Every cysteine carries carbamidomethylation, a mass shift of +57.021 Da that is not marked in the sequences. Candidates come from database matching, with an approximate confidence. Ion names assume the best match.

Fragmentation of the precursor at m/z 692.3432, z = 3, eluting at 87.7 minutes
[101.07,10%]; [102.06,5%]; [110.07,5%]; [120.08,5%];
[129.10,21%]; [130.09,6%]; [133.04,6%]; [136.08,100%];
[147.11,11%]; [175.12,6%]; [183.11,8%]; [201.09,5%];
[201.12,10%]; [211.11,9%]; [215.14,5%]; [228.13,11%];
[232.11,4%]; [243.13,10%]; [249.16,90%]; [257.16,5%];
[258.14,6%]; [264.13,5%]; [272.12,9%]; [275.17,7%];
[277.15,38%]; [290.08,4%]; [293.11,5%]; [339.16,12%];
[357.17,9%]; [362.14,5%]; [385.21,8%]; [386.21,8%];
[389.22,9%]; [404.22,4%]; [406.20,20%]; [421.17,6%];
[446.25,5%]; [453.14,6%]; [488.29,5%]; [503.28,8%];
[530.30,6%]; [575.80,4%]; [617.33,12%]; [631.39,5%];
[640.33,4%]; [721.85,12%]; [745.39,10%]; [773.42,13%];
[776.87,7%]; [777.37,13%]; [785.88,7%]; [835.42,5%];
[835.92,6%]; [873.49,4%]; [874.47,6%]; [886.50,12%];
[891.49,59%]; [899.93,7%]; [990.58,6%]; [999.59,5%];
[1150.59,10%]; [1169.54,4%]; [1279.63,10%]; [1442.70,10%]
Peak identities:
147.11 → y1
275.17 → y2
404.22 → y3
503.28 → y4
891.49 → y7
446.25 → y7²⁺
1150.59 → y9
575.80 → y9²⁺
1279.63 → y10
640.33 → y10²⁺
1442.70 → y11
721.85 → y11²⁺
785.88 → y12²⁺
835.42 → y13²⁺
899.93 → y14²⁺
277.15 → b2
406.20 → b3
129.10 → y1-H2O
130.09 → y1-NH3
257.16 → y2-H2O
258.14 → y2-NH3
386.21 → y3-H2O
873.49 → y7-H2O
874.47 → y7-NH3
776.87 → y12-H2O²⁺
777.37 → y12-NH3²⁺
249.16 → a2
215.14 → internal LE-CO
228.13 → internal VQ
243.13 → internal LE
290.08 → internal EC
293.11 → internal YE
339.16 → internal EVQ-H2O
357.17 → internal EVQ
389.22 → internal PYK
421.17 → internal QYE
453.14 → internal YEC
745.39 → internal PYKVEQ
101.07 → Imm-Q
102.06 → Imm-E
133.04 → Imm-C(cam)
136.08 → Imm-Y
835.92 → y13²⁺+i
Leading candidate: YLEVQYECVPYKVEQK, 0.99
Mods: only the fixed ones | Calculated monoisotopic mass: 2074.0081 Da | Precursor mass error: -0.2 ppm | Intensity explained: 81% | Bonds covered: 11 of 15 | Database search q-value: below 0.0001 | Protein: Adhesion G protein-coupled receptor L3 (Adgrl3, Q80TS3) | Species: Mus musculus
Likely also present: EAALILGVSPTANK/2 at m/z 692.40, with b2 201.09, b3 272.12, b4 385.21, y5 530.30, y6 617.33, y8 773.42, y9 886.50

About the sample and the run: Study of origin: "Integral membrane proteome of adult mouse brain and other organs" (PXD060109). The sample was obtained from Mus musculus. Experimental condition: genotype: wild type; material: forebrain; extract: integral membrane fraction (carbonate-extracted); time: adult. The proteins were cleaved with trypsin.